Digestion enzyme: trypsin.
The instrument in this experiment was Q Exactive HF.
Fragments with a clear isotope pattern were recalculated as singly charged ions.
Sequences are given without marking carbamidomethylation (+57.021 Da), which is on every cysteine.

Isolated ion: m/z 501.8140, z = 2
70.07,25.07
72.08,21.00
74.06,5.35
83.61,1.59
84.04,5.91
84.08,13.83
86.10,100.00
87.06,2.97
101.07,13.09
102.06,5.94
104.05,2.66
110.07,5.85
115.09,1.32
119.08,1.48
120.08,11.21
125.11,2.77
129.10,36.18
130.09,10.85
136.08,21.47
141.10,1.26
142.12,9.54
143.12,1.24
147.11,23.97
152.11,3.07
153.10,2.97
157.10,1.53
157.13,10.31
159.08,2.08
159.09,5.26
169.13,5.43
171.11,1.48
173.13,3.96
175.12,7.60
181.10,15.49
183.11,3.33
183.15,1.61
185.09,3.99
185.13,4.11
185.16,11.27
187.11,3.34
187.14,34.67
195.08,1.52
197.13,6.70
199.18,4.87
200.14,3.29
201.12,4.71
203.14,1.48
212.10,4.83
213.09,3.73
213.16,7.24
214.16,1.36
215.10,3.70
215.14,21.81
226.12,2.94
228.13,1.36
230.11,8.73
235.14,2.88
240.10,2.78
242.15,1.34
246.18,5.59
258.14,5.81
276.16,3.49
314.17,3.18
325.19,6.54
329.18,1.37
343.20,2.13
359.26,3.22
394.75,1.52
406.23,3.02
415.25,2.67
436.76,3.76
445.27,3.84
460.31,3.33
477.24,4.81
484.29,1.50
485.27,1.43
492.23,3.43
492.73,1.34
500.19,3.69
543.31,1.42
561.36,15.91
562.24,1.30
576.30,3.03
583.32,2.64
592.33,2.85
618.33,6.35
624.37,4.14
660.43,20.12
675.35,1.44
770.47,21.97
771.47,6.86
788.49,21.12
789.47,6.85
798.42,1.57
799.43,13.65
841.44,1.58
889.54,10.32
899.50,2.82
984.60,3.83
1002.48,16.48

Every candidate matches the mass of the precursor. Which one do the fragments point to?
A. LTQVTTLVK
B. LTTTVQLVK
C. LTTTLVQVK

A, namely LTQVTTLVK.

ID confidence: 0.99
Annotated peaks: imm. V (72.08) | imm. T (74.06) | imm. Q-NH3 (84.04) | imm. K-NH3 (84.08) | imm. L/I (86.10) | imm. Q (101.07) | y1-H2O (129.10) | y1-NH3 (130.09) | y1 (147.11) | int VT-CO (173.13) | int VT-H2O (183.11) | int LV-CO (185.16) | a2 (187.14) | b2-H2O (197.13) | int QV-CO (200.14) | int VT (201.12) | int TQ-H2O (212.10) | int LV (213.16) | b2 (215.14) | int QV (228.13) | int TQ (230.11) | y2 (246.18) | b3-H2O (325.19) | int TQV (329.18) | b3 (343.20) | y3 (359.26) | y7 2+ (394.75) | int VTTL (415.25) | y8-NH3 2+ (436.76) | y8 2+ (445.27) | y4 (460.31) | b5 (543.31) | y5 (561.36) | y6 (660.43) | y7-H2O (770.47) | y7-NH3 (771.47) | y7 (788.49) | y8 (889.54)